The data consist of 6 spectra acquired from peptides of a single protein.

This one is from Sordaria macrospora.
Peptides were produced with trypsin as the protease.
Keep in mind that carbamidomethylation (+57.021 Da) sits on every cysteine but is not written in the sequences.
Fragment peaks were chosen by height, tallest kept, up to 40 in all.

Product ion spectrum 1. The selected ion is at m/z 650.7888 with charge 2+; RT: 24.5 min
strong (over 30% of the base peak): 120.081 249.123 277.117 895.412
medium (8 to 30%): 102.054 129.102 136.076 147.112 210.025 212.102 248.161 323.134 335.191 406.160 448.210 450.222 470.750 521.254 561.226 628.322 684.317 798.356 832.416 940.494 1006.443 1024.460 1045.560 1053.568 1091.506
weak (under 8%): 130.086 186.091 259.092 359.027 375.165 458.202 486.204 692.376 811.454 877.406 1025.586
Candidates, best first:
- FEEPNYADTSK [99%]
Annotation:
- y1, 147.112
- y3, 335.191
- y4, 450.222
- y5, 521.254
- y6, 684.317
- y7, 798.356
- y8, 895.412
- y8 2+, 448.210
- y9, 1024.460
- b2, 277.117
- b3, 406.160
- y1-H2O, 129.102
- y1-NH3, 130.086
- y8-H2O, 877.406
- y9-H2O, 1006.443
- a2, 249.123
- internal PN, 212.102
- internal EE, 259.092
- internal PNY, 375.165
- internal PNYAD, 561.226
- imm. E, 102.054
- imm. F, 120.081
- imm. Y, 136.076

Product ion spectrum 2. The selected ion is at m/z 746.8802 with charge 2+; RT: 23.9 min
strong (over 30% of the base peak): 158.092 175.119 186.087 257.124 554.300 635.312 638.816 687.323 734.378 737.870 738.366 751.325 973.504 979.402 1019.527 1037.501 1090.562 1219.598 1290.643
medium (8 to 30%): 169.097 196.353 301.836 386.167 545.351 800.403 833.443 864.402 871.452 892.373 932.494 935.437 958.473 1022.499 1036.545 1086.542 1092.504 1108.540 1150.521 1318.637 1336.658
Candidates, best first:
- NAAEASFQETIRR [99%]
Annotation:
- y1, 175.119
- y4, 545.351
- y8, 1036.545
- y9 2+, 554.300
- b2, 186.087
- b3, 257.124
- b4, 386.167
- b12, 1318.637
- y7-NH3, 932.494
- y8-NH3, 1019.527
- y9-NH3, 1090.562
- y10-NH3, 1219.598
- y11-NH3, 1290.643
- a2, 158.092
- p-H2O 2+, 737.870
- p-NH3 2+, 738.366

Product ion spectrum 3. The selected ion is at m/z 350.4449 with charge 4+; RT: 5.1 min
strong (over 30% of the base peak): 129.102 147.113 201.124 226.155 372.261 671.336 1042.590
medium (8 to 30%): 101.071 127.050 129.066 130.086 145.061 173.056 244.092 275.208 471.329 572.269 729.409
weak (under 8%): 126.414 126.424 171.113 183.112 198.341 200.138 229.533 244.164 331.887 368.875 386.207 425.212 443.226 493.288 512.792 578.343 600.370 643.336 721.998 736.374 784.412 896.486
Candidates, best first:
- AGDIGGAKEEVPKK [99%]
Annotation:
- y1, 147.113
- y2, 275.208
- y3, 372.261
- y4, 471.329
- y5, 600.370
- y6, 729.409
- y9 2+, 493.288
- y10, 1042.590
- y11 2+, 578.343
- b2, 129.066
- b3, 244.092
- y1-H2O, 129.102
- y1-NH3, 130.086
- y10-H2O 2+, 512.792
- a2, 101.071
- internal GD-CO, 145.061
- internal IG, 171.113
- internal GD, 173.056
- internal AK, 200.138
- internal PK, 226.155
- internal GAKE, 386.207

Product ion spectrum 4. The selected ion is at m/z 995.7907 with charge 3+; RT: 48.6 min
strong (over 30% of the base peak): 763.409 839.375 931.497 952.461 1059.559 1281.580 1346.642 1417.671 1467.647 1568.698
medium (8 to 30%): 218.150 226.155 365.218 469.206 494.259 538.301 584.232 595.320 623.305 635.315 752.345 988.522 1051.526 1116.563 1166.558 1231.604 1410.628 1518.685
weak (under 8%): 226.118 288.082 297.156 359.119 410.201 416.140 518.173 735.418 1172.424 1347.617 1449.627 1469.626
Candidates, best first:
- KPSGPAGPAPAGAGDDATGEDDVLSEEEFAK [99%]
Annotation:
- y2, 218.150
- y3, 365.218
- y4, 494.259
- y5, 623.305
- y6, 752.345
- y7, 839.375
- y8, 952.461
- y9, 1051.526
- y10, 1166.558
- y11, 1281.580
- y12, 1410.628
- y13, 1467.647
- y14, 1568.698
- b2, 226.155
- b6, 538.301
- b7, 595.320
- b9, 763.409
- b11, 931.497
- b12, 988.522
- b13, 1059.559
- b15, 1231.604
- b16, 1346.642
- b17, 1417.671
- y13-H2O, 1449.627
- a9, 735.418
- internal GPA, 226.118
- internal GDD, 288.082
- internal AGPA, 297.156
- internal AGDD, 359.119
- internal PSGPA, 410.201
- internal PAGAGD, 469.206

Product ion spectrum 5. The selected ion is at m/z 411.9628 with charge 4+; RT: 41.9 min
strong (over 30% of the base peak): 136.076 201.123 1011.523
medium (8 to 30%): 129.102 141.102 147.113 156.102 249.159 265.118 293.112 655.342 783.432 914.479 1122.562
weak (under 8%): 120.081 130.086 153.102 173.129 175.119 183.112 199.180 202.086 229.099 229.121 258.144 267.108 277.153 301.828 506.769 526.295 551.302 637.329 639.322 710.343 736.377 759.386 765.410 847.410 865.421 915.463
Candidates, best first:
- DILYEPMKELHEK [99%]
Annotation:
- y1, 147.113
- y4, 526.295
- y5, 655.342
- y6, 783.432
- y7, 914.479
- y8, 1011.523
- y12 2+, 765.410
- b2, 229.121
- y1-H2O, 129.102
- y1-NH3, 130.086
- y2-H2O, 258.144
- y5-H2O, 637.329
- y9-H2O, 1122.562
- a2, 201.123
- internal PM, 229.099
- internal LY-CO, 249.159
- internal YE-CO, 265.118
- internal HE, 267.108
- internal LY, 277.153
- internal YE, 293.112
- internal PMKELH, 736.377
- imm. Y, 136.076

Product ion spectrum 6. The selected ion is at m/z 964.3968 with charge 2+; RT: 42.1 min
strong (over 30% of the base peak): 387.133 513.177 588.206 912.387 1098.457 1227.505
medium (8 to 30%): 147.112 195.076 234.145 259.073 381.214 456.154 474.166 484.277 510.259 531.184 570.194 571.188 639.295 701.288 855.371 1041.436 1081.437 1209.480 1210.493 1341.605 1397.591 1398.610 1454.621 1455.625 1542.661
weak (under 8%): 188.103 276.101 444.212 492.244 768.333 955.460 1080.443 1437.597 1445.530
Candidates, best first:
- [-17.0265]-QM[+15.9949]QSGGLEGEGSEEEFSK [99%]
Annotation:
- y1, 147.112
- y2, 234.145
- y3, 381.214
- y4, 510.259
- y5, 639.295
- y6, 768.333
- y7, 855.371
- y8, 912.387
- y9, 1041.436
- y10, 1098.457
- y11, 1227.505
- y13, 1397.591
- y14, 1454.621
- b2, 259.073
- b3, 387.133
- b4, 474.166
- b5, 531.184
- b6, 588.206
- b7, 701.288
- y4-H2O, 492.244
- y10-H2O, 1080.443
- y10-NH3, 1081.437
- y11-H2O, 1209.480
- y14-NH3, 1437.597
- b2-CH4SO, 195.076
- b4-H2O, 456.154
- b5-H2O, 513.177
- b6-H2O, 570.194
- b6-NH3, 571.188
- internal M[+15.9949]Q, 276.101
- y14 13C, 1455.625

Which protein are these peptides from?
PEX19 protein (SMACR_05585, A0A8S8ZGQ8).

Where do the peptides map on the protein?
AGDIGGAKEEVPKK (6-19), KPSGPAGPAPAGAGDDATGEDDVLSEEEFAK (57-87), NAAEASFQETIRR (160-172), QMQSGGLEGEGSEEEFSK (203-220), DILYEPMKELHEK (233-245), FEEPNYADTSK (279-289).

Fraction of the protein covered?
100 of 332 amino acid residues (30%).